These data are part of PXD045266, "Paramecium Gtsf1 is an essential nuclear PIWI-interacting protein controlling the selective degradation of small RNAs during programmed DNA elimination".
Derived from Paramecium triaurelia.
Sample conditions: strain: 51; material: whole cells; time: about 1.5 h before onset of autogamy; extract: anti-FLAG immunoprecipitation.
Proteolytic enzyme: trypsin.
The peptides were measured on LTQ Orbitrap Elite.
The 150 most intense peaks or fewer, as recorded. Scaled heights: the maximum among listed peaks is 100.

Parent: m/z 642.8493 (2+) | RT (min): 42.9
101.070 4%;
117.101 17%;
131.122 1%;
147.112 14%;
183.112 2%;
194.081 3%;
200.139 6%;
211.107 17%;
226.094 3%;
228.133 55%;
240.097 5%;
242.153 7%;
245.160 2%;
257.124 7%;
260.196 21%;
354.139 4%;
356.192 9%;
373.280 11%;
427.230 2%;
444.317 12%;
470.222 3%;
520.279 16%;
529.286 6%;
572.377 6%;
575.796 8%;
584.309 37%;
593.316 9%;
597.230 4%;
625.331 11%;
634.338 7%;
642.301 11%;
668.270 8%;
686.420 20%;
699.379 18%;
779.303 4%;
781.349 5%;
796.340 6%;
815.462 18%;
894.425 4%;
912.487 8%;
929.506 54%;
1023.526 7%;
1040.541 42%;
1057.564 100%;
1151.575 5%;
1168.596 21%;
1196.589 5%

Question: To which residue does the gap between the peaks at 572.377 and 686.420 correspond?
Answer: The gap amounts to 114.043; the matching residue is asparagine (N) at residue mass 114.043.

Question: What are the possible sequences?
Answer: VQQNENQALLK, 0.99

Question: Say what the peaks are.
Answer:
mz,ion
1057.564,y9
228.133,b2
929.506,y8
1040.541,y9-NH3
584.309,y10-H2O++
260.196,y2
1168.596,y10-NH3
686.420,y6
815.462,y7
211.107,b2-NH3
520.279,y9-H2O++
147.112,y1
444.317,y4
373.280,y3
356.192,b3
593.316,y10++
912.487,y8-NH3
257.124,int(QQ)
634.338,parent-NH3++
529.286,y9++
572.377,y5
200.139,a2
101.070,immonium Q
427.230,int(NQAL)

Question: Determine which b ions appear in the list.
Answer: b2 and b3.

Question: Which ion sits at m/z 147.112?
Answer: Peak m/z 147.112 -> y1: the last residue (K), charge 1+.

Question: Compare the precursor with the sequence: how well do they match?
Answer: Compared with the calculated m/z (642.8490), the error amounts to +0.5 ppm.

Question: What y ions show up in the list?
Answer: y1, y2, y3, y4, y5, y6, y7, y8, y9 and y10.